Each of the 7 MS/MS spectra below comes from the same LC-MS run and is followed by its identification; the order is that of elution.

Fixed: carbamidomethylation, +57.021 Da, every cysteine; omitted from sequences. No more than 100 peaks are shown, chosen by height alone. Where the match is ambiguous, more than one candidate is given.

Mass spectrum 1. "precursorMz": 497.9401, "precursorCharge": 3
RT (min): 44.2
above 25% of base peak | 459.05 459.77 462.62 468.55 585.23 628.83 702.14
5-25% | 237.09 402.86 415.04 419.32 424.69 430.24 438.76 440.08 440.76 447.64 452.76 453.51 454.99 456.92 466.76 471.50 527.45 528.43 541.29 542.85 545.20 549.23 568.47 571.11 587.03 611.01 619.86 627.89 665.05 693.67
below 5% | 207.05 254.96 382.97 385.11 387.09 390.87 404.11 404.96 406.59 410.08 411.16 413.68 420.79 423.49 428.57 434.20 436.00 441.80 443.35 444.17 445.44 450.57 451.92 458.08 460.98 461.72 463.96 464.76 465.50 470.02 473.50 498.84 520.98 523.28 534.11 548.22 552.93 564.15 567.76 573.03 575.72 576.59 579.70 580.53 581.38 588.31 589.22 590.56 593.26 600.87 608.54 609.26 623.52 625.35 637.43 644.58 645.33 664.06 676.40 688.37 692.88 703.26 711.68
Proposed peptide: DRYIKKHNISFA (prob. 99%)
Ion assignments:
- y2 +FA, 237.09
- y6, 688.37
- y10^2+, 611.01
- y11^3+ +R, 459.77
- b5, 676.40
- b6^2+ +K, 402.86
- b7^2+ +H, 471.50
- b9^2+ +NI, 585.23
- b10^2+ +S, 628.83
- b11^2+ +F, 702.14
- b11^3+, 468.55
- y4-H2O or b10^3+, 419.32

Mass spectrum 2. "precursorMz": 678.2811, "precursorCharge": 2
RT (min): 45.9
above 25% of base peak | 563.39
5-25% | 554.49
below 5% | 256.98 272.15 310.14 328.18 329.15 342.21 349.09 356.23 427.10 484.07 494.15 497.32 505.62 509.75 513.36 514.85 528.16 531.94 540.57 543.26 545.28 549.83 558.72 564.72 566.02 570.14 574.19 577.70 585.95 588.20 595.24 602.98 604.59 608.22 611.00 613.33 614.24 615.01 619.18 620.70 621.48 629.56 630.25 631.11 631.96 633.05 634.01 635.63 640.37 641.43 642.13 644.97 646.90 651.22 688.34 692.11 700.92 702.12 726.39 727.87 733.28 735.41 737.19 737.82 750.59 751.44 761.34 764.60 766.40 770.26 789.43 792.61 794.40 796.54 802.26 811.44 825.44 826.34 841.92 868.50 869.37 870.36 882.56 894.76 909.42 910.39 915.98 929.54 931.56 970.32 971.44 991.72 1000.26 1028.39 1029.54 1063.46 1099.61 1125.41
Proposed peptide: DDPPENCTAVTH (prob. 90%)
Ion assignments:
- y9, 1028.39
- y10^2+ +P, 563.39
- y9 isotope, 1029.54

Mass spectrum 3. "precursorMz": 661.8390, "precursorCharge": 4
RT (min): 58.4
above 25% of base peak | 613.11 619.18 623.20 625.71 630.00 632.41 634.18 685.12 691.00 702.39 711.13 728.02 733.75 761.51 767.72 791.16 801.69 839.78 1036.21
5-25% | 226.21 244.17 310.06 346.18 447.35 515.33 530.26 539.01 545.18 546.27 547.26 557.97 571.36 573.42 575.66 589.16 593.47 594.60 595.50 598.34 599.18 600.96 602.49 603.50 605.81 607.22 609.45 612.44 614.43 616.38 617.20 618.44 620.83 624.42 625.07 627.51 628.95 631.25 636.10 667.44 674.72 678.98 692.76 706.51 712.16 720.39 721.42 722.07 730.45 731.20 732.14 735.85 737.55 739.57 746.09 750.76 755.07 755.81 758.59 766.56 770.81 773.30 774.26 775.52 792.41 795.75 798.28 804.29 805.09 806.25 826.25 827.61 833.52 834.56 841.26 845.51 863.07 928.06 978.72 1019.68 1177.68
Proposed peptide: [Acetyl]-SSETKSEFGTKSAWLYNRTGKPK (prob. 99%)
Ion assignments:
- y2 +PK, 244.17
- y5 +TGK, 530.26
- y9^2+, 539.01
- y11^2+ +AW, 667.44
- y12^2+ +S, 711.13
- y18^3+, 691.00
- y19^3+ +K, 733.75
- b3 +[Acetyl]-SSE, 346.18
- b4 +T, 447.35
- b7 +KSE, 791.16
- b11^2+, 613.11
- b7-H2O, 773.30

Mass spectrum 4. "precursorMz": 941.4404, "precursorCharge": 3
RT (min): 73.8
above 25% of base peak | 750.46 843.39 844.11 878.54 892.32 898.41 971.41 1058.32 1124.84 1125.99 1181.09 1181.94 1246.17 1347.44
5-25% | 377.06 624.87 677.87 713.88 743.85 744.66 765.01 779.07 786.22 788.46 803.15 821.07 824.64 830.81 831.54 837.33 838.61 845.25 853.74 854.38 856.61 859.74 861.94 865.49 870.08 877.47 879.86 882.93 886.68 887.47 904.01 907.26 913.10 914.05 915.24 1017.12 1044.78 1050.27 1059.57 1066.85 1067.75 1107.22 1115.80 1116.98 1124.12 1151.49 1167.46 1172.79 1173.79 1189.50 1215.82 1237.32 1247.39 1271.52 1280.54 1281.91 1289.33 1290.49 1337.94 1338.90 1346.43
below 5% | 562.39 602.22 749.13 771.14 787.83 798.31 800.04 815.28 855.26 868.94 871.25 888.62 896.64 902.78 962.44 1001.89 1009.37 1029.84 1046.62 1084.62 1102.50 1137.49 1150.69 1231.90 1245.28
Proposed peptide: DMARKEAIENGNRAESVCTDIESNL (prob. 99%)
Ion assignments:
- y10, 1137.49
- y19^2+, 1046.62
- b5, 602.22
- b13^2+, 743.85
- b14^2+ +A, 779.07
- b15^2+ +E, 843.39
- b19^2+, 1066.85
- b20^2+ +D, 1124.84
- b20^3+, 750.46
- b21^2+ +I, 1181.09
- b23^2+ +ES, 1289.33
- b24^2+ +N, 1346.43
- y23^3+ or b23^3+, 859.74

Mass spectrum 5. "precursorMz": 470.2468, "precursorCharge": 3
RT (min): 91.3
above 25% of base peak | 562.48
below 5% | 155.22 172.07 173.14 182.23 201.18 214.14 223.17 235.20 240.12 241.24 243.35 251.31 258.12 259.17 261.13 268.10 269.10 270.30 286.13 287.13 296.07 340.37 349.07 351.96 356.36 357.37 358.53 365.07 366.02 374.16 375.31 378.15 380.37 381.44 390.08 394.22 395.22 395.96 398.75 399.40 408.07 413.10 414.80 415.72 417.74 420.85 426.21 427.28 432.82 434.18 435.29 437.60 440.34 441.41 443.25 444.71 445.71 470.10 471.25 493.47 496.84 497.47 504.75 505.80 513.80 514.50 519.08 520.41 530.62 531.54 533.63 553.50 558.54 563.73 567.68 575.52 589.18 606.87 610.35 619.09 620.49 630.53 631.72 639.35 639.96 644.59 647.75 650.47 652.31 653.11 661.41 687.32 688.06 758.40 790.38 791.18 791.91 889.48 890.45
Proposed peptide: DGIPHVEMRLEL (prob. 90%)
Ion assignments:
- y9^2+, 562.48
- y10^2+ +I, 619.09
- b3 +DGI, 286.13
- y9-H2O^2+, 553.50
- b11-H2O^2+, 630.53
- a3, 258.12

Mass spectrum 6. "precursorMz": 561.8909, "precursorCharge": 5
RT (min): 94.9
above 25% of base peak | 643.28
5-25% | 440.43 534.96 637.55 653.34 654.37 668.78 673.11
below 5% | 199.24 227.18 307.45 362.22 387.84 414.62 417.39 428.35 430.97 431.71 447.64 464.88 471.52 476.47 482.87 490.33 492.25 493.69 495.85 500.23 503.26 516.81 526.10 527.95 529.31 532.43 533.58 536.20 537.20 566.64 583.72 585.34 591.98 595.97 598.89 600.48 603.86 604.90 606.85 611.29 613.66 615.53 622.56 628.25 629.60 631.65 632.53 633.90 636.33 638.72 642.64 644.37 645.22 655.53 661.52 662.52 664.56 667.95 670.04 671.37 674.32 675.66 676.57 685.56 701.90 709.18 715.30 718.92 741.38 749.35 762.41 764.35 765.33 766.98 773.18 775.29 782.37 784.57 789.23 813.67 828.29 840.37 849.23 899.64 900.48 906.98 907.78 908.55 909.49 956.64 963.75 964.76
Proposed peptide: DDAKLKEWIIEREWNPEYKPFV (prob. 90%)
Ion assignments:
- y3 +PFV, 362.22
- y5 +YK, 653.34
- y7^2+ +PE, 440.43
- b15^3+, 643.28
- b16^3+ +P, 675.66

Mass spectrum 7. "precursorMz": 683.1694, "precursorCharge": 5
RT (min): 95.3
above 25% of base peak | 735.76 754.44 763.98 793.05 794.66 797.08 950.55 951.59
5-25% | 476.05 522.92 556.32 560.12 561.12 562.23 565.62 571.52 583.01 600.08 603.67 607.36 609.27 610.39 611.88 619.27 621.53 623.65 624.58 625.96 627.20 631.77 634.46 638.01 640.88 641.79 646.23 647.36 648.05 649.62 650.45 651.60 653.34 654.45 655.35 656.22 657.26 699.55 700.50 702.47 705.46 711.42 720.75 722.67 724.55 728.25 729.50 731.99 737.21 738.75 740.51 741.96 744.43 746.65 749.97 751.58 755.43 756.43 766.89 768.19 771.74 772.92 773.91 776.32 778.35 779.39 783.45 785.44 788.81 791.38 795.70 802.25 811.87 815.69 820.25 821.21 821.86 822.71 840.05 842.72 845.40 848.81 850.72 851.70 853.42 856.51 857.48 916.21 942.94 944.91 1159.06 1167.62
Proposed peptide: DEDDKKRILNGLKWLGMFSSKPVTPRGNPL (prob. 99%)
Ion assignments:
- y5, 556.32
- y6 +P, 653.34
- y7 +T, 754.44
- y8 +V, 853.42
- y9 +P, 950.55
- y15^2+, 794.66
- b12^2+, 699.55
- b14^2+ +KW, 856.51
- b20^2+, 1167.62
- y6 isotope, 654.45
- y7 isotope, 755.43
- y9 isotope, 951.59

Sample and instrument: The sample is from Schizosaccharomyces pombe OY26. Conditions of this sample: strain: oy26; material: whole cell lysate; extract: in-gel digest with AspN. Cleaved with Asp-N. Setup: LTQ Orbitrap Elite, CID. Fragment m/z values are accurate only to about 0.5.